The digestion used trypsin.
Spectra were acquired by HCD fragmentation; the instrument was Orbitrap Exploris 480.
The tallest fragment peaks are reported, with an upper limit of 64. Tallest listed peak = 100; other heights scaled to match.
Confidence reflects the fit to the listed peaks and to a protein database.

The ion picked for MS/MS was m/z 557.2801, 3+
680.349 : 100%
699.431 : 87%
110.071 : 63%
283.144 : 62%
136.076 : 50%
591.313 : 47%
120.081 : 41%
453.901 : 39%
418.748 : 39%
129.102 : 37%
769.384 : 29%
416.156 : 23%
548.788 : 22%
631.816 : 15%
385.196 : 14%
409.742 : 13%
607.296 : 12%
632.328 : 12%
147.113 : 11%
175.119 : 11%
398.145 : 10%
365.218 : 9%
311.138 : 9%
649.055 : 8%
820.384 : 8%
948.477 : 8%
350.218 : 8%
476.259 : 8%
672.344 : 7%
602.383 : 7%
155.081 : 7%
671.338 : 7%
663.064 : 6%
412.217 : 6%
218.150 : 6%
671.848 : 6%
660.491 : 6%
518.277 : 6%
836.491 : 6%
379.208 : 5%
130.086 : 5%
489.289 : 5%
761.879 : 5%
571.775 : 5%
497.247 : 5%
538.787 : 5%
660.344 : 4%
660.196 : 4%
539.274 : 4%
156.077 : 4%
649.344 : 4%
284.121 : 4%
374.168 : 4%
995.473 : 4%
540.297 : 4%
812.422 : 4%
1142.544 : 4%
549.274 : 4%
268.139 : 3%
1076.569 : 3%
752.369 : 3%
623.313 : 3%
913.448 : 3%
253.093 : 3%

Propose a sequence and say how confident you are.
FYPGEKKNDPEFAK
Confidence: 0.99

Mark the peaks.
y12^2 at 680.349, a2 at 283.144, imm Y at 136.076, y5 at 591.313, imm F at 120.081, y12^3 at 453.901, y1-18 at 129.102, y11^2 at 631.816, y1 at 147.113, y3 at 365.218, b2 at 311.138, y7 at 820.384, y8 at 948.477, internal PG at 155.081, y12-18^2 at 671.338, internal PGEK at 412.217, y2 at 218.150, y1-17 at 130.086, y13^2 at 761.879, y9^2 at 538.787, internal PGE at 284.121, internal PEF at 374.168, y9 at 1076.569, y11-17^2 at 623.313